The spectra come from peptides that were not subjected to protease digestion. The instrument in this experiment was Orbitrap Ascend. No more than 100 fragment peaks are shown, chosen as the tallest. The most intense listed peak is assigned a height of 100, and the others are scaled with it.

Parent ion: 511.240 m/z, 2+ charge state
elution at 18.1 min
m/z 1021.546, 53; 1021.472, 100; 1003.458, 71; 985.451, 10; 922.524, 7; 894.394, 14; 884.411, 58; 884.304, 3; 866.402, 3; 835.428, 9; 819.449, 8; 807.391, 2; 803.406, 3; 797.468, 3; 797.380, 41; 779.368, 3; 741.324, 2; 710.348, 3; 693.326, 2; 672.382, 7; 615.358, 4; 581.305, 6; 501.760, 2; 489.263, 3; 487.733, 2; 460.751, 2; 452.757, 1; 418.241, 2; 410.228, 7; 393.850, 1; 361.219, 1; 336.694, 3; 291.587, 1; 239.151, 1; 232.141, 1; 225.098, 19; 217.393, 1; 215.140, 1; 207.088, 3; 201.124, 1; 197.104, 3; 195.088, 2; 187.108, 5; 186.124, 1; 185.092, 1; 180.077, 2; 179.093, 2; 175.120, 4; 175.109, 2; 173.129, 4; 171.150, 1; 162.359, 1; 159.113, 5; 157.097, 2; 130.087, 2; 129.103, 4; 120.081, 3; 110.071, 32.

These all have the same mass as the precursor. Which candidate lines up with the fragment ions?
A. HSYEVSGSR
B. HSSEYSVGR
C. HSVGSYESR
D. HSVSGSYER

Answer B: HSSEYSVGR.

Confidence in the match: secure
Annotation:
1021.472  precursor
884.411  y8
797.380  y7
110.071  imm. H
225.098  b2
581.305  y5
175.120  y1
197.104  a2
710.348  y6
866.402  y8-H2O
779.368  y7-H2O
207.088  b2-H2O
693.326  y6-NH3
418.241  y4
232.141  y2